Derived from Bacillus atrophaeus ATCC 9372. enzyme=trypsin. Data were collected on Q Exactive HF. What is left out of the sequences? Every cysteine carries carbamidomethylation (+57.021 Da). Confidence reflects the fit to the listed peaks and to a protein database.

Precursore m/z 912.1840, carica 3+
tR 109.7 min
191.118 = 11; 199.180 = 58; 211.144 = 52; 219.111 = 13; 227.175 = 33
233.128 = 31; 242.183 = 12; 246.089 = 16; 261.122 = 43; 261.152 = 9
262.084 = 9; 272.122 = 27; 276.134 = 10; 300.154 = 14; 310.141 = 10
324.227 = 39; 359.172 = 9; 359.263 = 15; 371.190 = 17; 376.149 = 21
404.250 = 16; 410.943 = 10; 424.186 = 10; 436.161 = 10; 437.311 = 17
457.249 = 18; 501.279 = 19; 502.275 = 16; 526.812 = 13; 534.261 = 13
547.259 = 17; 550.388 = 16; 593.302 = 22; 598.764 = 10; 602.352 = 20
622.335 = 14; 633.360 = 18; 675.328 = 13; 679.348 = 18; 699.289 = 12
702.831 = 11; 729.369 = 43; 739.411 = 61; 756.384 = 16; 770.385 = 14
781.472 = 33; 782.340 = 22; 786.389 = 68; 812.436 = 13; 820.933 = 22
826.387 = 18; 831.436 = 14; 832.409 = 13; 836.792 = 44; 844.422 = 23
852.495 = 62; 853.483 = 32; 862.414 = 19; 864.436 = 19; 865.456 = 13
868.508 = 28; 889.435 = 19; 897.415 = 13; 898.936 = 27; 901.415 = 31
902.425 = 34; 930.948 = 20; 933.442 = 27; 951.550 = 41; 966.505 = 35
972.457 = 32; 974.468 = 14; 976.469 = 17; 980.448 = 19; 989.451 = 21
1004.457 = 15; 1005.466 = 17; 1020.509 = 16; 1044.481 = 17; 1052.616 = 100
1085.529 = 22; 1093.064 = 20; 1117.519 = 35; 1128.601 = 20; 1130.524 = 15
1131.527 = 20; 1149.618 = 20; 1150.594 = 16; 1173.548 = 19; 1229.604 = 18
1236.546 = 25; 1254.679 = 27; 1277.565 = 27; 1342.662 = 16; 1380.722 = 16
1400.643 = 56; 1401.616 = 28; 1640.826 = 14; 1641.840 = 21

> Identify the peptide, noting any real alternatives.
1. LLPILKDTLSPYDNVTVIHQDVLK, 99%

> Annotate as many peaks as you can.
y9 1052.616; y7 852.495; y6 739.411; a2 199.180; y22+++ 836.792; y8 951.550; b3 324.227; b2 227.175; y22++ 1254.679; y14++ 820.933; PYD internal 376.149; y19++ 1093.064; y5 602.352; y20++ 1149.618; y15++ 864.436; y11++ 633.360; b4 437.311; b5 550.388; y12 1380.722; y18-NH3++ 1020.509; y3 359.263; y14-NH3++ 812.436; y9++ 526.812; y2-H2O 242.183